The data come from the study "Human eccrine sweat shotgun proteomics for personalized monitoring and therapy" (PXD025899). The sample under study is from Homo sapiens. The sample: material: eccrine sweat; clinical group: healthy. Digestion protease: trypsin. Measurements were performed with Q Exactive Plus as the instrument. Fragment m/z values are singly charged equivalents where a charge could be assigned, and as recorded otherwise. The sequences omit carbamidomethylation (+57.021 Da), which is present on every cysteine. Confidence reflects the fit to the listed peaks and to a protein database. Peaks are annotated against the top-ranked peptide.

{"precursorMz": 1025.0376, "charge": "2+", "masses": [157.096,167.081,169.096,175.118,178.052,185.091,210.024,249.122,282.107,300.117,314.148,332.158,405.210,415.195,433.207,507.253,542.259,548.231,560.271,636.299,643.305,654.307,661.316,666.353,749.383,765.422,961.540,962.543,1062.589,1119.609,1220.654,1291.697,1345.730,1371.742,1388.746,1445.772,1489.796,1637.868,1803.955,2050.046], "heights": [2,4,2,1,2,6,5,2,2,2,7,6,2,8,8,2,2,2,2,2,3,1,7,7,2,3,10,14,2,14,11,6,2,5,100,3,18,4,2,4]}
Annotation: y1 175.118 | y6 666.353 | y7 765.422 | y9 961.540 | y10 1062.589 | y11 1119.609 | y12 1220.654 | y13 1291.697 | y14 1388.746 | y15 1489.796 | b5 560.271 | b6 661.316 | b5-H2O 542.259 | b6-H2O 643.305 | VG internal 157.096 | PS-H2O internal 167.081 | PA internal 169.096 | PS internal 185.091 | FT internal 249.122 | DPS-H2O internal 282.107 | DPS internal 300.117 | PSF-H2O internal 314.148 | PSF internal 332.158 | PSFT internal 433.207
Call: LDPSFTPATGTPVVGGLTYR, probability 99%
Mass error: +1.4 ppm
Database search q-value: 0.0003
Taxon: Homo sapiens
Termini: one end was not made by the enzyme